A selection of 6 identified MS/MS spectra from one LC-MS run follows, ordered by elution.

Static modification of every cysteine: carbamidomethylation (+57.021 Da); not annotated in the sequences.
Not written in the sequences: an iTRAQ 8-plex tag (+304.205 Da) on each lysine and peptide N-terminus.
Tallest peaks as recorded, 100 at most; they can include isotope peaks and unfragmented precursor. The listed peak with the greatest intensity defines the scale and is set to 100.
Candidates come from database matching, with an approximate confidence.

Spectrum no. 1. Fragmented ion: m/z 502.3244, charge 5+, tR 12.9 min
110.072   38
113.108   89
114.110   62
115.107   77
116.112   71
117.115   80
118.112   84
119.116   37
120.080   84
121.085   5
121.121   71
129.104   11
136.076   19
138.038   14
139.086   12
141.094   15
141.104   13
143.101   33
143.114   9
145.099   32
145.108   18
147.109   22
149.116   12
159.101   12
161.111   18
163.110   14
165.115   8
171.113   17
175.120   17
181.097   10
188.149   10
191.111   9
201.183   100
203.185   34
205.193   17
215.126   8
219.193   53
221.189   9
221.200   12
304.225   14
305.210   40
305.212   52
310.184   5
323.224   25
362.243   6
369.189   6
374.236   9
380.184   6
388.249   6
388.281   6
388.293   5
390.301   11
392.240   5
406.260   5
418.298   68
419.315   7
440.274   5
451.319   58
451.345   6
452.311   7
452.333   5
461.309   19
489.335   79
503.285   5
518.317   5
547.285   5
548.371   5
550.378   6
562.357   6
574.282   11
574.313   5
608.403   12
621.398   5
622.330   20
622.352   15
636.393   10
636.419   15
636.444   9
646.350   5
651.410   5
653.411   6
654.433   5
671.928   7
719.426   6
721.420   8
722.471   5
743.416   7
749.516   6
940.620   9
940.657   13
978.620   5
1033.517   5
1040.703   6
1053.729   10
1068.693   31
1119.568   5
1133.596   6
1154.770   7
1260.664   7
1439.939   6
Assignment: IAFKPTSTIGKK (99%)
Mods: only the fixed ones
Chemical formula: C88[13C]28H199N27[15N]4O28
Calculated monoisotopic mass: 2506.5922 Da
Stretches of unproven order: G10-K11
Annotated peaks: 113.108 [tag reporter], 114.110 [tag reporter], 115.107 [tag reporter], 116.112 [tag reporter], 117.115 [tag reporter], 118.112 [tag reporter], 119.116 [tag reporter], 121.121 [tag reporter], 305.212 [tag ion], 390.301 [a1], 418.298 [b1], 451.319 [y1], 489.335 [b2], 608.403 [a3], 621.398 [y6^2], 636.393 [b3], 651.410 [internal AFK], 671.928 [y7^2], 719.426 [b8-17^2], 940.657 [y3], 1040.703 [a4], 1053.729 [y4], 1068.693 [b4], 1154.770 [y5]

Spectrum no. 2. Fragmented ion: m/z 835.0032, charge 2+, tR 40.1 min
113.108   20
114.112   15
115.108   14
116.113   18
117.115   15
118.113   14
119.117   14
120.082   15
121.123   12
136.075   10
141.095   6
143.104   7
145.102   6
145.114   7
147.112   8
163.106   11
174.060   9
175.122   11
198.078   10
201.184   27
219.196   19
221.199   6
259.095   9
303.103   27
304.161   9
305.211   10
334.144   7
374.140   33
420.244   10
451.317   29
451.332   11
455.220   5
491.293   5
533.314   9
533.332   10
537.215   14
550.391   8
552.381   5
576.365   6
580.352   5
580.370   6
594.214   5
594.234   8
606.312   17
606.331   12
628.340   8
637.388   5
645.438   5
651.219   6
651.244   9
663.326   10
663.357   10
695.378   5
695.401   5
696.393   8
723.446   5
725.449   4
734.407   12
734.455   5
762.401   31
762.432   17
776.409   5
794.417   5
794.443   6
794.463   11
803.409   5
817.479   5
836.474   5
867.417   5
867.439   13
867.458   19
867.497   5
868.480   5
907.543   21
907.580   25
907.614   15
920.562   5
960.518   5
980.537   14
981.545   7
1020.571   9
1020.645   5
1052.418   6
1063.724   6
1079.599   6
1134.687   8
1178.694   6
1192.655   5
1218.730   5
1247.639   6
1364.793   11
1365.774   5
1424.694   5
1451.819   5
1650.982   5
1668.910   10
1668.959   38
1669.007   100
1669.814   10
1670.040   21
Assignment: WDGVPFLVK (90%)
Mods: only the fixed ones
Chemical formula: C67[13C]14H125N17[15N]2O18
Calculated monoisotopic mass: 1667.9860 Da
Stretches of unproven order: P5-L7
Annotated peaks: 113.108 [tag reporter], 114.112 [tag reporter], 115.108 [tag reporter], 116.113 [tag reporter], 117.115 [tag reporter], 118.113 [tag reporter], 119.117 [tag reporter], 121.123 [tag reporter], 305.211 [tag ion], 451.317 [y1], 491.293 [b1], 550.391 [y2], 606.312 [b2], 663.326 [b3], 734.407 [a4], 762.401 [b4], 907.580 [y5], 1178.694 [y8]

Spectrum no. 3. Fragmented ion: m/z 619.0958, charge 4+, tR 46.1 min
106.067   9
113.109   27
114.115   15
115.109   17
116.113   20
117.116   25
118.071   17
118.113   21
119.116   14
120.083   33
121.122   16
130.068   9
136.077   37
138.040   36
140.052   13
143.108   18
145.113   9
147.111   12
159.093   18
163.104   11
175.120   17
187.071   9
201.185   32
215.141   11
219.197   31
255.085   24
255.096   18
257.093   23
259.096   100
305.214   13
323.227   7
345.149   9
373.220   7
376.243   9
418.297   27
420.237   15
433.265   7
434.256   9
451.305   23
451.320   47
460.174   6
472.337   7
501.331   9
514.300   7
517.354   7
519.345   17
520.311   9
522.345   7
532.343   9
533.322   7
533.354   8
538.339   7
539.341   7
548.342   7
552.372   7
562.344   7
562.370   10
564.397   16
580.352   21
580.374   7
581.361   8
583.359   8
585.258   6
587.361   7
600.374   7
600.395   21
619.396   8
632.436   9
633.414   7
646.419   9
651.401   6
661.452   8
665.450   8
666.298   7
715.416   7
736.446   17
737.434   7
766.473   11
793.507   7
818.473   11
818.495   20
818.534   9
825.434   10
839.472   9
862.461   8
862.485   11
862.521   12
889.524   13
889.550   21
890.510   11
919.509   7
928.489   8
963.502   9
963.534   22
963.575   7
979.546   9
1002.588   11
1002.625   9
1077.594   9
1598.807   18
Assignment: LTLADALVYACNQGVEK (99%)
Mods: only the fixed ones
Chemical formula: C95[13C]14H181N27[15N]2O33S
Calculated monoisotopic mass: 2472.3508 Da
Stretches of unproven order: A4-D5, V8-Q13, G14-V15
Annotated peaks: 113.109 [tag reporter], 114.115 [tag reporter], 115.109 [tag reporter], 116.113 [tag reporter], 117.116 [tag reporter], 118.113 [tag reporter], 119.116 [tag reporter], 121.122 [tag reporter], 136.077 [imm. Y], 305.214 [tag ion], 418.297 [b1], 451.320 [y1], 501.331 [b2-18], 519.345 [b2], 562.344 [y2-18], 580.352 [y2], 581.361 [y2 iso1], 632.436 [b3], 736.446 [y4], 818.495 [b5], 889.524 [b6], 1002.625 [b7]

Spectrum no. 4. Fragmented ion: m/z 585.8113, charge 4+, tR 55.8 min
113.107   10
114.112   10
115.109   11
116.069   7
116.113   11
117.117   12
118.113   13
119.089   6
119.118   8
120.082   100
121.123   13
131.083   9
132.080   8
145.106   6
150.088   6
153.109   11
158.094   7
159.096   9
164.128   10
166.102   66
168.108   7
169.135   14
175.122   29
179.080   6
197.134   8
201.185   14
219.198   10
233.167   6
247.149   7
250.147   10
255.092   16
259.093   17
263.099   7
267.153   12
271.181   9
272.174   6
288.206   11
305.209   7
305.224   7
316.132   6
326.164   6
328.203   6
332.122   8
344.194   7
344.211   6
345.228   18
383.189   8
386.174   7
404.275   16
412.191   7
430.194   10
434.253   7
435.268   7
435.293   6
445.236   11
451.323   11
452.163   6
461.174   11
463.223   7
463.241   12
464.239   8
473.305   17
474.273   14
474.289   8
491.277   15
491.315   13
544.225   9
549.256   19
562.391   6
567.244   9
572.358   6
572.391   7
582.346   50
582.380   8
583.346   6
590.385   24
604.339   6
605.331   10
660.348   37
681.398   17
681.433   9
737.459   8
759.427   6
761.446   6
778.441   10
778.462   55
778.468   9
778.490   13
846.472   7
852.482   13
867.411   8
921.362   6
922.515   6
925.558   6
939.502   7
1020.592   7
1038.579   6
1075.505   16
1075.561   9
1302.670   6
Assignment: VSVFDSVVQGGDSVWEGLR (99%)
Mods: only the fixed ones
Chemical formula: C97[13C]7H162N27[15N]O33
Calculated monoisotopic mass: 2339.2064 Da
Stretches of unproven order: V8-Q9, G10-S13
Annotated peaks: 113.107 [tag reporter], 114.112 [tag reporter], 115.109 [tag reporter], 116.113 [tag reporter], 117.117 [tag reporter], 118.113 [tag reporter], 119.118 [tag reporter], 121.123 [tag reporter], 158.094 [y1-17], 159.096 [imm. W], 175.122 [y1], 271.181 [y2-17], 288.206 [y2], 328.203 [y3-17], 345.228 [y3], 404.275 [b1], 473.305 [b2-18], 474.273 [y4], 491.315 [b2], 562.391 [a3], 590.385 [b3], 660.348 [y5], 737.459 [b4], 759.427 [y6], 852.482 [b5], 867.411 [y16-17^2], 939.502 [b6], 1020.592 [b7-18], 1038.579 [b7], 1075.505 [y10], 1302.670 [y12]

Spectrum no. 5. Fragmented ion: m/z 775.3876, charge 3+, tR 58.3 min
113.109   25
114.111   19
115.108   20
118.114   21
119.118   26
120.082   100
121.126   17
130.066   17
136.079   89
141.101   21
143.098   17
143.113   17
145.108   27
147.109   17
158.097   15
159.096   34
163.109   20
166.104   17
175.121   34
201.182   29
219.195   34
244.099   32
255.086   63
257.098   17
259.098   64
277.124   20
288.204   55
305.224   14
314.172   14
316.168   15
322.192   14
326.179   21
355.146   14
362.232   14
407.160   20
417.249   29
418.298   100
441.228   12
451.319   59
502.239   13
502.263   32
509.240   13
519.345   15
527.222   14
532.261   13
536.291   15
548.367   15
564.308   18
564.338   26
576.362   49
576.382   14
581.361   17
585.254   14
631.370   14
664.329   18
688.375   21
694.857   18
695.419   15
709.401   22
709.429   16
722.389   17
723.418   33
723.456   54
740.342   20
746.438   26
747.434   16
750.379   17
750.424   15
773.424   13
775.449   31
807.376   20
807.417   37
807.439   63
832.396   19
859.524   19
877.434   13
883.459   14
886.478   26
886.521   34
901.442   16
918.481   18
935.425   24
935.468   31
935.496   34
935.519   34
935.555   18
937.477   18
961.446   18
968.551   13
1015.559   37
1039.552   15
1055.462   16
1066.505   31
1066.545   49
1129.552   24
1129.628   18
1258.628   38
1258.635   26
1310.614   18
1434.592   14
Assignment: LTGFYENEMQGWFEIR (99%)
Mods: only the fixed ones
Chemical formula: C100[13C]7H154N25[15N]O30S
Calculated monoisotopic mass: 2323.1250 Da
Stretches of unproven order: F4-E6, N7-E8
Annotated peaks: 113.109 [tag reporter], 114.111 [tag reporter], 115.108 [tag reporter], 118.114 [tag reporter], 119.118 [tag reporter], 136.079 [imm. Y], 175.121 [y1], 288.204 [y2], 417.249 [y3], 418.298 [b1], 519.345 [b2], 548.367 [a3], 564.308 [y4], 576.362 [b3], 750.379 [y5], 807.417 [y6], 935.468 [y7], 1015.559 [b6], 1066.505 [y8], 1258.628 [b8]

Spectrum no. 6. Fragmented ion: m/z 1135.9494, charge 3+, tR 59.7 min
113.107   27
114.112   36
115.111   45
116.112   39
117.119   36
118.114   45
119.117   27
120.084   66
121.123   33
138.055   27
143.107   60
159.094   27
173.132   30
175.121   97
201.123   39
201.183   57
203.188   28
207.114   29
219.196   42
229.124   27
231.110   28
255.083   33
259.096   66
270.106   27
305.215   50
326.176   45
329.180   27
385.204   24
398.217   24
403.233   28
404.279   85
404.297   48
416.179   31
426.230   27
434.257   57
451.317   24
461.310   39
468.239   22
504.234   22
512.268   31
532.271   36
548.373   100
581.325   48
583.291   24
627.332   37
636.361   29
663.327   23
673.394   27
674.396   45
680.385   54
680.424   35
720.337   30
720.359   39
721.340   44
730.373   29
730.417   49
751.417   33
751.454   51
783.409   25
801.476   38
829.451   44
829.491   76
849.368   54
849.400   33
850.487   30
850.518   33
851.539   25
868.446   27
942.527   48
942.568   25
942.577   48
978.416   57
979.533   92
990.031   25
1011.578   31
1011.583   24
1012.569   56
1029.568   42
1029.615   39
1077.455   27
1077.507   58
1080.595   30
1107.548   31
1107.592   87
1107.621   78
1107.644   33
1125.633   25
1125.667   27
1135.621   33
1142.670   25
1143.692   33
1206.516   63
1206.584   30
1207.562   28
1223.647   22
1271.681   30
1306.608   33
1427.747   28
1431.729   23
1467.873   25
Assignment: EFVAVEQPVEAFTNILFSSGTTGEPK (90%)
Mods: only the fixed ones
Chemical formula: C141[13C]14H241N35[15N]2O48
Calculated monoisotopic mass: 3404.7965 Da
Stretches of unproven order: P8-I15, L16-S18, S19-E24
Annotated peaks: 113.107 [tag reporter], 114.112 [tag reporter], 115.111 [tag reporter], 116.112 [tag reporter], 117.119 [tag reporter], 118.114 [tag reporter], 119.117 [tag reporter], 121.123 [tag reporter], 434.257 [b1], 451.317 [y1], 532.271 [y8-17^2], 548.373 [y2], 581.325 [b2], 680.385 [b3], 751.417 [b4], 850.487 [b5], 979.533 [b6], 1080.595 [y8], 1107.592 [b7], 1427.747 [y11]

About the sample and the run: Material from Arachis hypogaea was analysed. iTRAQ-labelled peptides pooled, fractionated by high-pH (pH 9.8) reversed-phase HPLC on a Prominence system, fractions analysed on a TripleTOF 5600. Recorded for this sample: run type: fraction series; material: shell; extract: high-pH reversed-phase peptide fraction; itraq channels: mixed treatment conditions. Proteins were digested with trypsin. The data come from TripleTOF 5600.